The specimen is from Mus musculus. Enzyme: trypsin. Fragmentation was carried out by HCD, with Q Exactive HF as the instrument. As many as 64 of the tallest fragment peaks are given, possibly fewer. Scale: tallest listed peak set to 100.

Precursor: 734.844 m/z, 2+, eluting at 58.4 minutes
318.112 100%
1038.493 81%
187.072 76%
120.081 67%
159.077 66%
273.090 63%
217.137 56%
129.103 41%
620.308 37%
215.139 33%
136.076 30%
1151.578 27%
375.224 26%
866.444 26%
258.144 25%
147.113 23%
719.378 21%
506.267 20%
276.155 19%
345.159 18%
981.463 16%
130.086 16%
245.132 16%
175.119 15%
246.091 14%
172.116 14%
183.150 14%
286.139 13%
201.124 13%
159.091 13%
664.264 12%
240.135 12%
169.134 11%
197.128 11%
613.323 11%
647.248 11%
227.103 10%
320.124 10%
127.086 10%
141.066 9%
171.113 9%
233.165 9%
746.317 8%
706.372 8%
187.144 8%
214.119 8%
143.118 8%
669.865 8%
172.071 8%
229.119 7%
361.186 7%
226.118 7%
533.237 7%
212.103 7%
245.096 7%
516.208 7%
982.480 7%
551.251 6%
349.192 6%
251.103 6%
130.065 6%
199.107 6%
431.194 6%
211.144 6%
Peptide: DAMLGDFVNMVEK
ID confidence: secure, 99%
Alternative assignments: -
Mods: none; Calculated monoisotopic mass: 1467.6738 Da; Explained intensity: 68%; Backbone bonds with an ion: 11 of 12; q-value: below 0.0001; Taxon: Mus musculus; Neutral mass: 1467.673 Da; Cleavage: one end was not made by the enzyme; Order not shown by the fragments: D1-A2
Peak identities:
318.112 100% "b3"
1038.493 81% "y9"
187.072 76% "b2"
120.081 67% "F immonium"
159.077 66% "a2"
273.090 63% "n/a"
217.137 56% "internal ML-CO"
129.103 41% "y1-H2O"
620.308 37% "y5"
215.139 33% "n/a"
136.076 30% "n/a"
1151.578 27% "y10"
375.224 26% "y3"
866.444 26% "y7"
258.144 25% "y2-H2O"
147.113 23% "y1"
719.378 21% "y6"
506.267 20% "y4"
276.155 19% "y2"
345.159 18% "internal VNM"
981.463 16% "y8"
130.086 16% "y1-NH3"
245.132 16% "internal ML"
175.119 15% "n/a"
246.091 14% "internal NM"
172.116 14% "n/a"
183.150 14% "n/a"
286.139 13% "internal LGD"
201.124 13% "internal VE-CO"
159.091 13% "n/a"
664.264 12% "n/a"
240.135 12% "n/a"
169.134 11% "n/a"
197.128 11% "n/a"
613.323 11% "n/a"
647.248 11% "n/a"
227.103 10% "n/a"
320.124 10% "internal GDF"
127.086 10% "n/a"
141.066 9% "n/a"
171.113 9% "internal LG"
233.165 9% "n/a"
746.317 8% "n/a"
706.372 8% "n/a"
187.144 8% "n/a"
214.119 8% "internal VN"
143.118 8% "internal LG-CO"
669.865 8% "n/a"
172.071 8% "n/a"
229.119 7% "internal VE"
361.186 7% "internal FVN"
226.118 7% "n/a"
533.237 7% "n/a"
212.103 7% "n/a"
245.096 7% "n/a"
516.208 7% "n/a"
982.480 7% "n/a"
551.251 6% "n/a"
349.192 6% "n/a"
251.103 6% "n/a"
130.065 6% "n/a"
199.107 6% "n/a"
431.194 6% "b4"
211.144 6% "n/a"